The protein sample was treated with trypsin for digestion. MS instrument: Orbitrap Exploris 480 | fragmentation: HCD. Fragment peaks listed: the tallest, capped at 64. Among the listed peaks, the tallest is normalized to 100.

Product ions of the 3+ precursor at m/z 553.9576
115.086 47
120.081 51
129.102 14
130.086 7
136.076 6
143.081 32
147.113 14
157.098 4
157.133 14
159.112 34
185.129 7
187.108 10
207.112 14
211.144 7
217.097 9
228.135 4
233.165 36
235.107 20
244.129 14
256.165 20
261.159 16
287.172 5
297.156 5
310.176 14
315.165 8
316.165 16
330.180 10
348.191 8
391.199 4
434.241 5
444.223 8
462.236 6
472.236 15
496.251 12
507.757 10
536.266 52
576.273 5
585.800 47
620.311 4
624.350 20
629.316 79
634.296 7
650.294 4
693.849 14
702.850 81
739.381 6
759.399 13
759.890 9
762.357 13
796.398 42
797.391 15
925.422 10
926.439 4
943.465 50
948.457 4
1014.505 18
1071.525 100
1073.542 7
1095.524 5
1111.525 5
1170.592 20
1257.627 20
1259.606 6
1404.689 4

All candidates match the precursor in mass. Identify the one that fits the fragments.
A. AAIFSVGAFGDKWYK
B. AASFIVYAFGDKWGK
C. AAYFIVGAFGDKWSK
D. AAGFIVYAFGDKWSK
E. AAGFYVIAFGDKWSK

The answer is AAIFSVGAFGDKWYK, option A.

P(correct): 99%
Assignments:
115.086 → a2
120.081 → imm F
129.102 → y1-H2O
130.086 → y1-NH3
136.076 → imm Y
143.081 → b2
147.113 → y1
157.098 → VG internal
157.133 → AI-CO internal
159.112 → SV-CO internal
185.129 → AI internal
187.108 → SV internal
207.112 → FS-CO internal
217.097 → FS-H2O internal
228.135 → VGA internal
233.165 → IF-CO internal
235.107 → FS internal
244.129 → DK internal
256.165 → b3
261.159 → IF internal
310.176 → y2
315.165 → SVGA internal
330.180 → IFS-H2O internal
348.191 → IFS internal
391.199 → FSVG internal
472.236 → y7 2+
496.251 → y3
507.757 → y8 2+
536.266 → y9 2+
585.800 → y10 2+
620.311 → y11-H2O 2+
624.350 → y4
629.316 → y11 2+
693.849 → y12-H2O 2+
702.850 → y12 2+
739.381 → y5
759.399 → y13 2+
796.398 → y6
926.439 → y7-NH3
943.465 → y7
1014.505 → y8
1071.525 → y9
1170.592 → y10
1257.627 → y11
1404.689 → y12